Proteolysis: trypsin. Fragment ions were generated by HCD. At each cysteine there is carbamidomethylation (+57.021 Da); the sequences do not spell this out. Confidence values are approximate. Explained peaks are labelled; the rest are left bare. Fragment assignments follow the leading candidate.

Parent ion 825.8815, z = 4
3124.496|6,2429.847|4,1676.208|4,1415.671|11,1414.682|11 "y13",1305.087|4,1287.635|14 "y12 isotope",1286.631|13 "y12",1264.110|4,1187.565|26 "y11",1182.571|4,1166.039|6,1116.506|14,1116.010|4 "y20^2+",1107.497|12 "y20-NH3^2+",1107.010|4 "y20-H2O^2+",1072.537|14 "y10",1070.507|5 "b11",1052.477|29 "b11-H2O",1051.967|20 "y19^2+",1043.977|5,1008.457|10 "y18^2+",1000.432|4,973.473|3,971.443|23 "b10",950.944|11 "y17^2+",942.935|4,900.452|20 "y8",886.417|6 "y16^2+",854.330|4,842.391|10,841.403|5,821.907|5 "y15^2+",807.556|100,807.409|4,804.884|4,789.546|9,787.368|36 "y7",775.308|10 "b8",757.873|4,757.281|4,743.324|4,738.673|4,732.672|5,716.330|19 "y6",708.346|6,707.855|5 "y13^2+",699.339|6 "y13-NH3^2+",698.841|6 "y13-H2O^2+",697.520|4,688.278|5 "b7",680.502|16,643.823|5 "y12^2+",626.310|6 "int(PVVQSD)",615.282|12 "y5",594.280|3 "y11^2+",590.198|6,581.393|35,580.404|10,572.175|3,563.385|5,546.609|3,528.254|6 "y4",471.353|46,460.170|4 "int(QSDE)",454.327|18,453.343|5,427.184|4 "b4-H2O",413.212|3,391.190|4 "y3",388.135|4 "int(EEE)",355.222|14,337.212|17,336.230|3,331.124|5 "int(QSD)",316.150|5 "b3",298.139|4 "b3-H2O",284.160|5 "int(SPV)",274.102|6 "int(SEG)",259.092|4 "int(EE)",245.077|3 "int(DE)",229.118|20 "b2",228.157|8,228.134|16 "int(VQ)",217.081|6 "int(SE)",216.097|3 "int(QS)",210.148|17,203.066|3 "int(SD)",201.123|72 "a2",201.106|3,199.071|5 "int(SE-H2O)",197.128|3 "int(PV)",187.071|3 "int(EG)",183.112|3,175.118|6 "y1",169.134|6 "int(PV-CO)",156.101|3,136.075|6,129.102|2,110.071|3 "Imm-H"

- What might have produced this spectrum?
  DISEGGESPVVQSDEEEVQVDTALATSHTDR (prob. 0.99)

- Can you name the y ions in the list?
  y1, y3, y4, y5, y6, y7, y8, y10, y11, y12, y13, y15, y16, y17, y18, y19 and y20.

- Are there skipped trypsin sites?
  Missed cleavages: none.

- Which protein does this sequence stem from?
  Dysbindin (DTNBP1, Q96EV8), residues 309 to 339.

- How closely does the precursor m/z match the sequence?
  The theoretical m/z is 825.8801, which gives an error of +1.7 ppm.